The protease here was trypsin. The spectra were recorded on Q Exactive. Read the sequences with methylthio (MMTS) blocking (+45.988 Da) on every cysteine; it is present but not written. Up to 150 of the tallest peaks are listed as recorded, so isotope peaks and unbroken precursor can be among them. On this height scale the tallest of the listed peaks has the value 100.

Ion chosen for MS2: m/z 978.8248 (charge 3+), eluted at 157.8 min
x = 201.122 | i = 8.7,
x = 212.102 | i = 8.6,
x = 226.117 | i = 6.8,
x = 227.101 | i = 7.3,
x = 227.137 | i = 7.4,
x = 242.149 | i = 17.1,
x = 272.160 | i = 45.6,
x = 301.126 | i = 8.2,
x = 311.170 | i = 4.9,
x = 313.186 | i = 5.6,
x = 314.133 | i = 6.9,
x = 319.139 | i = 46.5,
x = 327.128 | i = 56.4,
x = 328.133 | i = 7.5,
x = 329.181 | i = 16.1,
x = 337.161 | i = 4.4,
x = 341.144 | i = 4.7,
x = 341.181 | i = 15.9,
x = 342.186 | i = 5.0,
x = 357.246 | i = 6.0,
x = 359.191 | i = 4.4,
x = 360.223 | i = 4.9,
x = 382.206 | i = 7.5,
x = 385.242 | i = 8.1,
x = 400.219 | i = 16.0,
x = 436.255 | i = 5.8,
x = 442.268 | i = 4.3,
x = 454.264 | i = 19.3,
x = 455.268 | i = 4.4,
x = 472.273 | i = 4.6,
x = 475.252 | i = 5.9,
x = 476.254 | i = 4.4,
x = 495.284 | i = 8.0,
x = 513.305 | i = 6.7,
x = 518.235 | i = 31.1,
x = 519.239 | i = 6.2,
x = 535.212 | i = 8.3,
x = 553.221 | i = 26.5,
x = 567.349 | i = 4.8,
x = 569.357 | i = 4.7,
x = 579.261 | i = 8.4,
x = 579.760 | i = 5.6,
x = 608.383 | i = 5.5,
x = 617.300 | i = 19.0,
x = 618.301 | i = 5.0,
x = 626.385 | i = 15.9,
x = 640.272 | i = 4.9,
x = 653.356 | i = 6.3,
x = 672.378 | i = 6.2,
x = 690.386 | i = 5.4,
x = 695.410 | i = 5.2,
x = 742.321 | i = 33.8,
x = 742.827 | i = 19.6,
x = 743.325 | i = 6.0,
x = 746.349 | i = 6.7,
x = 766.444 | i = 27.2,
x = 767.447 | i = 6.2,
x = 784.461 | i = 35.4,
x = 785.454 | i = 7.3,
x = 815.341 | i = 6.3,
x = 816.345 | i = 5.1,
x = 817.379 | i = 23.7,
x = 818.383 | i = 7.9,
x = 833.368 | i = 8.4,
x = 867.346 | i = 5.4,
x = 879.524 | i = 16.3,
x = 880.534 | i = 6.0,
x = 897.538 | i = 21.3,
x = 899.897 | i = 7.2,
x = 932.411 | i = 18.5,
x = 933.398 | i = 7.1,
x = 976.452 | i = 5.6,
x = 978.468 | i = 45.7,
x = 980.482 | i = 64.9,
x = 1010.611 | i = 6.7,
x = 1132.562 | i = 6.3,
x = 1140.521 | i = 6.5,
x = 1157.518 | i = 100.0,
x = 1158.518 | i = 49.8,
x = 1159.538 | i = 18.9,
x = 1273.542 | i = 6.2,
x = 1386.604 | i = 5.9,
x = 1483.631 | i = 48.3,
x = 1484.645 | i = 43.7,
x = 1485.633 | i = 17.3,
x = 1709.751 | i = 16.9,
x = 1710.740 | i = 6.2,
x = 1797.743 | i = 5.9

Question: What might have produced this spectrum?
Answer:
- SALISLQALLQSPEPNDPQDAEVAQHY (0.99)

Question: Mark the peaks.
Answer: y2 319.139; y4 518.235; y5 617.300; y6 746.349; y7 817.379; y8 932.411; y10 1157.518; y10++ 579.261; y12 1386.604; y13 1483.631; y13++ 742.321; y15 1709.751; b3 272.160; b4 385.242; b5 472.273; b8 784.461; b9 897.538; b10 1010.611; y2-H2O 301.126; b5-H2O 454.264; b6-H2O 567.349; b7-H2O 695.410; b8-H2O 766.444; b9-H2O 879.524; a4 357.246; internal IS 201.122; internal PN 212.102; internal PQ 226.117; internal PE 227.101; internal LQ 242.149; internal SLQ-H2O 311.170; internal LQA 313.186; internal SPE 314.133; internal PND 327.128; internal SLQ 329.181; internal AQH 337.161; internal EPN 341.144; internal SLQA 400.219; internal PEPND 553.221; internal PND 13C 328.133; b5-H2O 13C 455.268; y4 13C 519.239; y10++ 13C 579.760; y5 13C 618.301; y13++ 13C 742.827; y13++ 13C2 743.325; b8-H2O 13C 767.447; y7 13C 818.383; b9-H2O 13C 880.534; y10 13C 1158.518; y13 13C 1484.645; y15 13C 1710.740

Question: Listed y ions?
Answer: y2, y4, y5, y6, y7, y8, y10, y12, y13 and y15.

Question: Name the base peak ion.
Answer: At m/z 1157.518: y10, corresponding to the last 10 residues (PQDAEVAQHY), charge 1+.